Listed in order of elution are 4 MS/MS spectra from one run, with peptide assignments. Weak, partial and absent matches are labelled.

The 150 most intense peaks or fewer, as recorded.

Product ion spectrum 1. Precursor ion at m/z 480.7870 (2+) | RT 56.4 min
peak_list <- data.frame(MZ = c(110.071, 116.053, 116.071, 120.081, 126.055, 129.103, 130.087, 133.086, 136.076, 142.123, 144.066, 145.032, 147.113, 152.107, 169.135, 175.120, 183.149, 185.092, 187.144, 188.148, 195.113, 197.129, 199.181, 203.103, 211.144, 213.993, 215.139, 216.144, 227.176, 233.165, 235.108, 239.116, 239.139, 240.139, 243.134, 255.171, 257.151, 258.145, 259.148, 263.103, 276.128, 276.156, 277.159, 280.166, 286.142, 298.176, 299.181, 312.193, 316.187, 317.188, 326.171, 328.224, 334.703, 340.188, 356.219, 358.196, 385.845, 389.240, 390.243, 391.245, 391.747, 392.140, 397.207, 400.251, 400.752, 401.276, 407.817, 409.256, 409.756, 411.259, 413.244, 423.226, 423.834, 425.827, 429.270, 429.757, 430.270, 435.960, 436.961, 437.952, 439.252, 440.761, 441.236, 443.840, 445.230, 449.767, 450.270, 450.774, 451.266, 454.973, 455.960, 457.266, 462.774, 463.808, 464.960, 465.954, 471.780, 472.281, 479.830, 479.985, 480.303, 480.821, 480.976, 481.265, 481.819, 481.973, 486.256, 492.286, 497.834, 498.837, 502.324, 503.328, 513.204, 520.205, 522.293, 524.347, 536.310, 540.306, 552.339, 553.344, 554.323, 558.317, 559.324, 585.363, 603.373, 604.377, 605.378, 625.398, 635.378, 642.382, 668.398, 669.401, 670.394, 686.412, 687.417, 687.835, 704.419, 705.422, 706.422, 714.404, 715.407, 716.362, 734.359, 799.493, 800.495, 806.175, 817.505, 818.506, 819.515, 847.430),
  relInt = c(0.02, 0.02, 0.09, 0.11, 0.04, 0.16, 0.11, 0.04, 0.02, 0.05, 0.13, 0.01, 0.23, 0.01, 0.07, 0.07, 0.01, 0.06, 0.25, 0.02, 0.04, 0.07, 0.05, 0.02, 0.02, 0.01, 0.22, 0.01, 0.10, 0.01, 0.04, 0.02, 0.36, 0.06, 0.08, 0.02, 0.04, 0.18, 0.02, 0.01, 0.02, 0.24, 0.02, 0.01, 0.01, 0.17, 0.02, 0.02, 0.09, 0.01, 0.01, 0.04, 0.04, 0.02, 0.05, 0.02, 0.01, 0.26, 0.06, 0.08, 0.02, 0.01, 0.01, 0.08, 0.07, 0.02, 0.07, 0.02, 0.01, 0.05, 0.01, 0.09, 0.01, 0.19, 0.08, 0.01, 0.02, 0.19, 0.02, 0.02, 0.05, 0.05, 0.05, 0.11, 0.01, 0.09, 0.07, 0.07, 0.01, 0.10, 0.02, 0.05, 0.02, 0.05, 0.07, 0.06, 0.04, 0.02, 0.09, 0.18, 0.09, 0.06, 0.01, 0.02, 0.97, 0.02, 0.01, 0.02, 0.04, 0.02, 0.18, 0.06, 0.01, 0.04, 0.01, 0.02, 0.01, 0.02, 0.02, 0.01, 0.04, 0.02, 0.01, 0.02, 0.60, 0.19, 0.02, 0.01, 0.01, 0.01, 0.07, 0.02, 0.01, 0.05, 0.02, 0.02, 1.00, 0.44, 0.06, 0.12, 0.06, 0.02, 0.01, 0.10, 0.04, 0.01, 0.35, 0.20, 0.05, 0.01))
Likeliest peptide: (+42.01)-TLTTLLEK (confidence 99%)
Calculated monoisotopic mass: 959.5539 Da
Cleavages seen: 7 of 7
Species: Homo sapiens
Order not shown by the fragments: none
Fragment annotation: 704.419 y6 | 603.373 y5 | 705.422 y6 M+1 | 239.139 b2-H2O | 817.505 y7 | 389.240 y3 | 187.144 internal LT-CO | 276.156 y2 | 147.113 y1 | 215.139 internal LT | 818.506 y7 M+1 | 604.377 y5 M+1 | 502.324 y4 | 258.145 y2-H2O | 298.176 internal LTT-H2O | 129.103 y1-H2O | 144.066 b1 | 130.087 y1-NH3 | 227.176 internal LL | 799.493 y7-H2O | 116.071 a1 | 316.187 internal LTT | 429.270 internal LTTL | 400.251 y7-H2O++ | 243.134 internal LE | 197.129 internal LT-H2O | 400.752 y7-H2O++ M+1 | 706.422 y6 M+2 | 390.243 y3 M+1 | 185.092 internal TT-H2O | 503.328 y4 M+1 | 686.412 y6-H2O | 819.515 y7 M+2 | 441.236 b4-H2O | 199.181 internal LL-CO | 457.266 internal TLLE | 356.219 internal LLE | 800.495 y7-H2O M+1 | 471.780 p-H2O++ | 257.151 b2 | 328.224 internal TLL | 554.323 b5-H2O | 299.181 internal LTT-H2O M+1 | 277.159 y2 M+1 | 340.188 b3-H2O | 472.281 p-H2O++ M+1 | 585.363 y5-H2O | 203.103 internal TT | 259.148 y2-H2O M+1 | 358.196 b3 | 430.270 internal LTTL M+1 | 409.256 y7++ | 605.378 y5 M+2 | 188.148 internal LT-CO M+1 | 687.417 y6-H2O M+1 | 409.756 y7++ M+1 | 317.188 internal LTT M+1 | 216.144 internal LT M+1

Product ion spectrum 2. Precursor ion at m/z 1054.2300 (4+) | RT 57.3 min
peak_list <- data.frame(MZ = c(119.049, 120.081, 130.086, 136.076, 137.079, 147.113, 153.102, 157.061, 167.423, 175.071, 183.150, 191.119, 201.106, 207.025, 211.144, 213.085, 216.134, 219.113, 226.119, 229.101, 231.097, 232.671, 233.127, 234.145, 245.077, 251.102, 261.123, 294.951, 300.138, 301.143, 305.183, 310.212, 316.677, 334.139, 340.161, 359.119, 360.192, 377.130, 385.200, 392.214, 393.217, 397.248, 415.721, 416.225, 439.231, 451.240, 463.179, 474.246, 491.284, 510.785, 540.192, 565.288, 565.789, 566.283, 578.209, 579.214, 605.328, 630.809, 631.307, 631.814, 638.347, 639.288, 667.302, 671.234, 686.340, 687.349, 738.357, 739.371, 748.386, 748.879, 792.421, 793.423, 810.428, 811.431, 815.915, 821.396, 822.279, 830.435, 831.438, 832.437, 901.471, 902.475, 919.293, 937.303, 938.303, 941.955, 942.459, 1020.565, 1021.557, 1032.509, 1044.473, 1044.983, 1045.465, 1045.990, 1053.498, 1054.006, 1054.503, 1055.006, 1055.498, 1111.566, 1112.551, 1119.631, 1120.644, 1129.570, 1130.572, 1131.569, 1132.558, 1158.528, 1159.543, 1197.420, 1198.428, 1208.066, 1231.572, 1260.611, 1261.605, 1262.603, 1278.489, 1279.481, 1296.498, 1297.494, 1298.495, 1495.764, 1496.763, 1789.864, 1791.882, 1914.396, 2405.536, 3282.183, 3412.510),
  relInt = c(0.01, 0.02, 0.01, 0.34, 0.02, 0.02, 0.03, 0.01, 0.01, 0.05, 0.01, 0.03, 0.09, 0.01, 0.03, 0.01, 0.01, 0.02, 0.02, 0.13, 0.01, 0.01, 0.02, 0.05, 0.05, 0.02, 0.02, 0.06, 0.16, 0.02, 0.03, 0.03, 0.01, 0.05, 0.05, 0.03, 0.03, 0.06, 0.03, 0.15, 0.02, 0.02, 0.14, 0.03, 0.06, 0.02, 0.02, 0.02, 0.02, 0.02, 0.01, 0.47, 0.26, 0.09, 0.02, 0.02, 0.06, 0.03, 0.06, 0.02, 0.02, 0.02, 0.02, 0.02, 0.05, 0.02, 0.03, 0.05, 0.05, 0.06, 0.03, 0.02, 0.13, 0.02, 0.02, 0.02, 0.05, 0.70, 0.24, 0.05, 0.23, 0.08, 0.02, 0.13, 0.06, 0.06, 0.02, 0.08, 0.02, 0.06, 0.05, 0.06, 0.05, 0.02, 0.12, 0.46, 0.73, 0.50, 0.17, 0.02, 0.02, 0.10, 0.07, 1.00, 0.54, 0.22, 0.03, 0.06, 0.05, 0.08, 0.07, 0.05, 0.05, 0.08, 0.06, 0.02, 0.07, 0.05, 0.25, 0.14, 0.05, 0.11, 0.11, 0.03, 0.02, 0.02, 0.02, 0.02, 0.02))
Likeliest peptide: AFDEDEDDPYVPMRPGVATPLVSSSDYMPMAPQNVSASK (confidence 99%)
Calculated monoisotopic mass: 4212.8966 Da
Cleavages seen: 21 of 38
Species: Homo sapiens
Order not shown by the fragments: A1-F2, E6-D7, P9-Y10, P12-L21, S23-Y27, P32-Q33
Fragment annotation: 1129.570 y11 | 830.435 y8 | 1130.572 y11 M+1 | 565.288 y11++ | 136.076 imm. Y | 565.789 y11++ M+1 | 1296.498 b11 | 831.438 y8 M+1 | 901.471 y9 | 1131.569 y11 M+2 | 300.138 internal PMA | 392.214 y4 | 415.721 y8++ | 1297.494 b11 M+1 | 937.303 b8 | 229.101 internal PM | 201.106 b2-H2O | 1197.420 b10 | 1260.611 y12 | 902.475 y9 M+1 | 1278.489 b11-H2O | 1198.428 b10 M+1 | 439.231 internal PQNV | 938.303 b8 M+1 | 605.328 y6 | 377.130 internal SSSD | 1032.509 y10 | 1261.605 y12 M+1 | 1158.528 b21++ | 832.437 y8 M+2 | 334.139 b3 | 234.145 y2 | 340.161 internal PQN | 1208.066 b22++ | 1298.495 b11 M+2 | 175.071 internal SS | 245.077 internal DE | 822.279 b7 | 310.212 internal PLV | 191.119 a2 | 385.200 internal PMR | 360.192 internal PYV | 416.225 y8++ M+1 | 630.809 y12++ | 305.183 y3 | 211.144 internal PL | 451.240 y9++ | 261.123 internal PY | 1262.603 y12 M+2 | 1111.566 y11-H2O | 1112.551 y11-NH3 | 120.081 imm. F | 301.143 internal PMA M+1 | 491.284 y5 | 397.248 internal PLVS | 578.209 b5 | 137.079 imm. Y M+1 | 919.293 b8-H2O | 233.127 internal PY-CO | 147.113 y1 | 463.179 b4 | 226.119 internal PQ | 393.217 y4 M+1 | 639.288 internal PMAPQN | 638.347 internal PMRPGV | 219.113 b2 | 213.085 internal DP | 216.134 y2-H2O | 183.150 internal PL-CO | 130.086 y1-NH3 | 157.061 internal SS-H2O

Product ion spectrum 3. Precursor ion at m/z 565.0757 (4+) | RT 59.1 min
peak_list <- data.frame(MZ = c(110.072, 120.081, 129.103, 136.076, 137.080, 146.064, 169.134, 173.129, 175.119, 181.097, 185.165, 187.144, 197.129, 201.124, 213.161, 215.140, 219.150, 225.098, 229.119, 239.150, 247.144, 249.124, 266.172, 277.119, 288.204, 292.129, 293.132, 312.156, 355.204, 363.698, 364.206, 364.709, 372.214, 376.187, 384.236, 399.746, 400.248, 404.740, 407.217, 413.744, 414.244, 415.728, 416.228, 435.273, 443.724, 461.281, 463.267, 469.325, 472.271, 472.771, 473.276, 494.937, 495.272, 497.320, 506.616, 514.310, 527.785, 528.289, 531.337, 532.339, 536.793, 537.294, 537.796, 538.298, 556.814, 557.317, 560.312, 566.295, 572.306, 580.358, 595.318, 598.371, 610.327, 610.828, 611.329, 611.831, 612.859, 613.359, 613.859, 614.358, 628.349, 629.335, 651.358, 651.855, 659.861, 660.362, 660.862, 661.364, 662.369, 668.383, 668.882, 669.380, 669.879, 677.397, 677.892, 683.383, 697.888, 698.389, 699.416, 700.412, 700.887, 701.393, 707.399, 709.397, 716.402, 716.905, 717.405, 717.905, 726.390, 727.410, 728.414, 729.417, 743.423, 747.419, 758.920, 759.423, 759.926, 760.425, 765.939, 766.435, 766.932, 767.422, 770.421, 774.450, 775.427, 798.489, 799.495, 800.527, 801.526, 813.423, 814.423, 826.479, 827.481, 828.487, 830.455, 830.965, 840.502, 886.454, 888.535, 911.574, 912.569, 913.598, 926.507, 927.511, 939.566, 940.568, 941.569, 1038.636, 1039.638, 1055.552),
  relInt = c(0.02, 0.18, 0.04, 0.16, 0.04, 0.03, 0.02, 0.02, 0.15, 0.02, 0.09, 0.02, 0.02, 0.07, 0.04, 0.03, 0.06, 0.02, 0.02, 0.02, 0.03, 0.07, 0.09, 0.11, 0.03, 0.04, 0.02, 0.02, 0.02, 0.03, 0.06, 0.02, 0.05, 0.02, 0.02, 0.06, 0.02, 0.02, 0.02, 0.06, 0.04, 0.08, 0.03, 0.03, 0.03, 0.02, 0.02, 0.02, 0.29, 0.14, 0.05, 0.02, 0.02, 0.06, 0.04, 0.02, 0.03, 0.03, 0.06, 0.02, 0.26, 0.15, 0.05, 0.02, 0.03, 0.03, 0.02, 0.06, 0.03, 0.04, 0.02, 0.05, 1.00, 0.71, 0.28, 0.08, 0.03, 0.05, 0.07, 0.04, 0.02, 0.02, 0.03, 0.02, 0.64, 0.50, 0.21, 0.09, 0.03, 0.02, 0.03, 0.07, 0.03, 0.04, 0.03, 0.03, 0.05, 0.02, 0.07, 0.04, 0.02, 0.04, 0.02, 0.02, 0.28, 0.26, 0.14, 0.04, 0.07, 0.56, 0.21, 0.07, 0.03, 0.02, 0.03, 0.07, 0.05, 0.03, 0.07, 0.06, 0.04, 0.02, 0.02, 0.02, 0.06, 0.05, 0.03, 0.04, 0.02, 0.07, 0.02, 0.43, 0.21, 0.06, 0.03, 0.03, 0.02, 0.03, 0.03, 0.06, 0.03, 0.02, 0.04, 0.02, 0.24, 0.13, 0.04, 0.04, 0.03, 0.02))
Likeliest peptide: VRQLTEVLVFELSPDRSLR (confidence 99%)
Calculated monoisotopic mass: 2256.2590 Da
Cleavages seen: 15 of 18
Species: Homo sapiens
Order not shown by the fragments: V1-Q3, P14-D15
Fragment annotation: 610.327 y10++ | 610.828 y10++ M+1 | 659.861 y11++ | 727.410 b6 | 660.362 y11++ M+1 | 826.479 b7 | 472.271 y8++ | 611.329 y10++ M+2 | 716.402 y12++ | 536.793 y9++ | 716.905 y12++ M+1 | 939.566 b8 | 827.481 b7 M+1 | 660.862 y11++ M+2 | 728.414 b6 M+1 | 120.081 imm. F | 537.294 y9++ M+1 | 175.119 y1 | 717.405 y12++ M+2 | 472.771 y8++ M+1 | 940.568 b8 M+1 | 277.119 internal FE | 661.364 y11++ M+3 | 266.172 y4++ | 185.165 internal VL-CO | 611.831 y10++ M+3 | 415.728 y7++ | 201.124 internal LS | 813.423 y7-NH3 | 699.416 a6 | 249.124 internal FE-CO | 726.390 y6-NH3 | 765.939 y13++ | 729.417 b6 M+2 | 766.435 y13++ M+1 | 219.150 internal VF-CO | 413.744 b7++ | 911.574 a8 | 531.337 y4 | 497.320 b4 | 828.487 b7 M+2 | 364.206 b6++ | 598.371 b5 | 798.489 a7 | 372.214 y6++ | 473.276 y8++ M+2 | 537.796 y9++ M+2 | 1038.636 b9 | 766.932 y13++ M+2 | 941.569 b8 M+2 | 213.161 internal VL | 717.905 y12++ M+3 | 580.358 b5-H2O | 414.244 b7++ M+1 | 926.507 y8-NH3 | 743.423 y6 | 288.204 y2 | 912.569 a8 M+1 | 247.144 internal VF | 830.455 y7 | 799.495 a7 M+1 | 528.289 y9-H2O++ M+1 | 1039.638 b9 M+1 | 215.140 internal LT | 363.698 y6-NH3++ | 527.785 y9-H2O++ | 416.228 y7++ M+1 | 355.204 b6-H2O++ | 229.119 internal EV | 197.129 internal LT-H2O | 514.310 y4-NH3 | 814.423 y7-NH3 M+1 | 384.236 b3 | 1055.552 y9-NH3 | 239.150 b2-NH3 | 187.144 internal LT-CO | 927.511 y8-NH3 M+1 | 628.349 b16+++ | 709.397 b6-H2O | 532.339 y4 M+1 | 404.740 b7-H2O++ | 407.217 y10+++ | 376.187 internal VFE | 173.129 internal LS-CO | 469.325 a4 | 538.298 y9++ M+3 | 707.399 y12-H2O++ | 629.335 y5-NH3 | 364.709 b6++ M+1 | 461.281 b8-H2O++ | 463.267 y8-H2O++

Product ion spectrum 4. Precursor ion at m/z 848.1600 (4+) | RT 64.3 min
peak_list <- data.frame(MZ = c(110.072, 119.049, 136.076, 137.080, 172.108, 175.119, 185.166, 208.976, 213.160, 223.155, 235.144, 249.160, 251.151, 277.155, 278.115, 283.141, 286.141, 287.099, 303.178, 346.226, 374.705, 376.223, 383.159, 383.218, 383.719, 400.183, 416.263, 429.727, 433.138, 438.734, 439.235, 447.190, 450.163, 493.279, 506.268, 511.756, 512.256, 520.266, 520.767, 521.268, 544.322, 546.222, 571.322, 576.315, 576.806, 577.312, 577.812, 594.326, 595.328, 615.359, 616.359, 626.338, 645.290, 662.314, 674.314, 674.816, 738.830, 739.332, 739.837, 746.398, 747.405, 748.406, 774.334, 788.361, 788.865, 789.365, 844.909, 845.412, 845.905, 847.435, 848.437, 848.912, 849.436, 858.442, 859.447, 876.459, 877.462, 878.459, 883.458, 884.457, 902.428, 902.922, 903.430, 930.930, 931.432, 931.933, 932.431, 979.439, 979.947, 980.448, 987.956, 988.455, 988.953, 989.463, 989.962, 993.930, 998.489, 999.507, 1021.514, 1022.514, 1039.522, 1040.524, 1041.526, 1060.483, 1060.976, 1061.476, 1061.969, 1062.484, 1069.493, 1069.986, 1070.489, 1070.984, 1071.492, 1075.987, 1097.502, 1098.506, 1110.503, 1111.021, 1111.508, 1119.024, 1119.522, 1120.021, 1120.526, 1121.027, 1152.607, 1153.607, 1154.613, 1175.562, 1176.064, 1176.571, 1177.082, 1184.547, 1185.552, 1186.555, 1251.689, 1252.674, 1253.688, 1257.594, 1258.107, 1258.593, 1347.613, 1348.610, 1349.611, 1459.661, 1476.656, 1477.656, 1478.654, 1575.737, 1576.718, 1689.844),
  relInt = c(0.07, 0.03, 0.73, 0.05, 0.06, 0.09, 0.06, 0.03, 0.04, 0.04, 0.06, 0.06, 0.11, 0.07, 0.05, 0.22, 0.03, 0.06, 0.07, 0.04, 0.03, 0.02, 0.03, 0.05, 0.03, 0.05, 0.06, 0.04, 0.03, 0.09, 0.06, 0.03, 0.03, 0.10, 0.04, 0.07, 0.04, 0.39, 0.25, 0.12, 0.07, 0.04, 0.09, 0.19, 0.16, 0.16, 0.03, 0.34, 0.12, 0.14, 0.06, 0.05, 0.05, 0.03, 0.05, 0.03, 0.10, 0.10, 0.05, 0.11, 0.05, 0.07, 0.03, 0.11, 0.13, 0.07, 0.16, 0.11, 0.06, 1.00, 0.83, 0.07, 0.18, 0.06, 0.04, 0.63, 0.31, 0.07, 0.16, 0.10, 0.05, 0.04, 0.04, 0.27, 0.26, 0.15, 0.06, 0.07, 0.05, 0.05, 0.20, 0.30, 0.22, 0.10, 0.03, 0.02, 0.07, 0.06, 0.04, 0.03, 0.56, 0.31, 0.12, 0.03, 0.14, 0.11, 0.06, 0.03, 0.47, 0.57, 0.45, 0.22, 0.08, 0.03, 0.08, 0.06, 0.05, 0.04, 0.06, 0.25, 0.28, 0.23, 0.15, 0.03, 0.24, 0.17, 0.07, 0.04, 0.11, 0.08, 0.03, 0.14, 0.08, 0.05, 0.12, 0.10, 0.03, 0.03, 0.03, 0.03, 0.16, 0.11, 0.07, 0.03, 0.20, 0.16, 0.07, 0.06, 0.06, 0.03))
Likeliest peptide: HLLETPGQYLVYN(+0.98)GDLVEYDADHMAQLQR (confidence 50%); HLLETPGQYLVYNGDLVEYDADHMAQLQR isolated at M+1 (confidence 45%)
Either deamidation, or the instrument picked a heavier isotope.
Species: Homo sapiens
Fragment annotation, assuming the first: 136.076 imm. Y | 876.459 b8 | 1039.522 b9 | 520.266 b9++ | 594.326 b5 | 877.462 b8 M+1 | 1040.524 b9 M+1 | 988.455 y17++ | 930.930 y16++ | 931.432 y16++ M+1 | 520.767 b9++ M+1 | 1152.607 b10 | 988.953 y17++ M+1 | 283.141 internal PGQ | 1476.656 y12 | 576.315 b5-H2O | 1153.607 b10 M+1 | 1477.656 y12 M+1 | 577.312 b10++ M+1 | 576.806 b10++ | 883.458 y7 | 1347.613 y11 | 844.909 y14++ | 931.933 y16++ M+2 | 615.359 y5 | 1060.976 y18-H2O++ | 1184.547 y10 | 788.865 y13++ M+1 | 595.328 b5 M+1 | 521.268 b9++ M+2 | 1251.689 b11 | 1041.526 b9 M+2 | 788.361 y13++ | 845.412 y14++ M+1 | 251.151 b2 | 1176.064 y20++ | 1348.610 y11 M+1 | 1061.476 y18-H2O++ M+1 | 746.398 y6 | 989.463 y17++ M+2 | 739.332 y12++ M+1 | 493.279 b4 | 738.830 y12++ | 884.457 y7 M+1 | 438.734 b8++ | 175.119 y1 | 1176.571 y20++ M+1 | 1185.552 y10 M+1 | 878.459 b8 M+2 | 511.756 b9-NH3++ | 1349.611 y11 M+2 | 1478.654 y12 M+2 | 998.489 y8 | 277.155 internal YL | 748.406 b7 | 979.439 y17-H2O++ | 544.322 y4 | 1154.613 b10 M+2 | 789.365 y13++ M+2 | 303.178 y2 | 110.072 imm. H | 185.166 internal LV-CO | 1575.737 y13 | 416.263 y3 | 249.160 internal YL-CO | 932.431 y16++ M+3 | 616.359 y5 M+1 | 439.235 b8++ M+1 | 1061.969 y18-H2O++ M+2 | 858.442 b8-H2O | 1110.503 y19-H2O++ | 137.080 imm. Y M+1 | 674.314 y11++ | 739.837 y12++ M+2 | 747.405 y6 M+1 | 979.947 y17-H2O++ M+1 | 902.428 y15++ | 1186.555 y10 M+2 | 980.448 y17-H2O++ M+2 | 626.338 b11++ | 902.922 y15++ M+1 | 1021.514 b9-H2O | 429.727 b8-H2O++ | 213.160 internal LV | 512.256 b9-NH3++ M+1 | 903.430 y15++ M+2 | 223.155 a2 | 346.226 b3-H2O | 859.447 b8-H2O M+1 | 286.141 internal GDL | 1177.082 y20++ M+2 | 674.816 y11++ M+1 | 577.812 b10++ M+2 | 1022.514 b9-H2O M+1 | 989.962 y17++ M+3 | 1257.594 y21++ | 374.705 b7++ | 376.223 internal YLV

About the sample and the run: Species of origin: Homo sapiens. The sample was digested using trypsin. Fragmentation used: HCD.